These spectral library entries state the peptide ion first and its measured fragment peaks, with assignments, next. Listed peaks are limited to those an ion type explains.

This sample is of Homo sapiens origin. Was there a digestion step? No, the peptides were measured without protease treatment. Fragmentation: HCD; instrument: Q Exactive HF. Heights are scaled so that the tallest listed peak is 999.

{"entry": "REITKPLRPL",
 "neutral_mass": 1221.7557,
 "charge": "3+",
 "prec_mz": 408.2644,
 "mz": [86.098, 102.056, 112.089, 132.103, 211.146, 212.141, 229.157, 230.152, 269.127, 286.154, 298.203, 305.691, 362.251, 367.249, 368.232, 371.244, 385.260, 399.240, 402.587, 472.292, 482.277, 498.344, 500.288, 595.398, 611.358, 628.384, 723.494],
 "i": [289, 35, 57, 79, 42, 35, 53, 71, 49, 145, 665, 39, 28, 169, 24, 133, 96, 178, 35, 181, 167, 285, 347, 999, 53, 271, 32],
 "ion": ["L/I immonium", "E immonium", "R-NH3 immonium", "y1", "y2-H2O", "internal-TK-H2O", "y2", "internal-TK", "b2-NH3", "b2", "y5++", "b5-H2O++", "y6++", "y3-H2O", "y3-NH3", "a3", "y3", "b3", "precursor-NH3+++", "a4", "b4-H2O", "y4", "b4", "y5", "b5-NH3", "b5", "y6"]}
Confidence in the match: confident

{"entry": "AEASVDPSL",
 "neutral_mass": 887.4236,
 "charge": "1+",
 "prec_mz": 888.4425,
 "mz": [70.066, 72.082, 131.083, 141.067, 157.099, 159.078, 159.114, 169.099, 173.094, 185.094, 187.110, 201.089, 201.125, 213.089, 215.105, 219.136, 240.137, 258.147, 270.111, 272.127, 282.111, 288.122, 298.179, 300.122, 302.137, 316.190, 331.163, 341.149, 359.159, 373.175, 387.191, 413.206, 430.234, 431.218, 440.218, 458.229, 555.246, 573.257],
 "i": [164, 46, 19, 15, 36, 158, 20, 15, 63, 283, 47, 435, 80, 110, 29, 169, 143, 43, 47, 304, 41, 29, 46, 132, 136, 999, 28, 289, 199, 324, 19, 58, 57, 380, 143, 44, 69, 109],
 "ion": ["P immonium", "V immonium", "internal-AS-CO", "internal-AS-H2O", "internal-PS-CO", "internal-AS", "internal-SV-CO", "internal-SV-H2O", "a2", "internal-PS", "internal-SV", "b2", "y2-H2O", "internal-DP", "internal-VD", "y2", "internal-ASV-H2O", "internal-ASV", "internal-EAS-H2O", "b3", "internal-DPS-H2O", "internal-EAS", "y3-H2O", "internal-DPS", "internal-SVD", "y3", "a4", "b4-H2O", "b4", "internal-ASVD", "internal-EASV", "y4-H2O", "a5", "y4", "b5-H2O", "b5", "b6-H2O", "b6"]}
Confidence in the match: confident

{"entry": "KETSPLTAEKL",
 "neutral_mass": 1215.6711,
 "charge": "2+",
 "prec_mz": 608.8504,
 "mz": [84.046, 84.082, 86.098, 101.109, 102.056, 132.103, 201.089, 240.137, 241.121, 243.173, 258.147, 260.200, 302.138, 312.196, 359.197, 370.208, 371.232, 389.243, 405.726, 428.221, 430.235, 446.230, 460.280, 512.277, 561.331, 599.844, 600.339, 640.377, 656.368, 739.406, 757.416, 771.469, 810.445, 828.454, 858.501, 939.488, 957.499, 959.551, 1070.583, 1088.594],
 "i": [62, 999, 254, 93, 115, 63, 55, 529, 74, 46, 159, 392, 37, 36, 45, 41, 67, 65, 56, 49, 36, 78, 72, 105, 90, 136, 179, 89, 79, 42, 77, 177, 38, 146, 105, 80, 298, 244, 40, 168],
 "ion": ["E-H2O immonium", "K-NH3 immonium", "L/I immonium", "a1", "E immonium", "y1", "internal-AE", "b2-H2O", "b2-NH3", "y2-NH3", "b2", "y2", "internal-TAE", "internal-PLT", "b3", "b7-H2O++", "y3-H2O", "y3", "b8-H2O++", "b4-H2O", "internal-TAEK", "b4", "y4", "internal-PLTAE", "y5", "precursor-H2O++", "precursor-NH3++", "internal-PLTAEK", "b6", "b7-H2O", "b7", "y7", "b8-H2O", "b8", "y8", "b9-H2O", "b9", "y9", "y10-H2O", "y10"]}
Confidence in the match: confident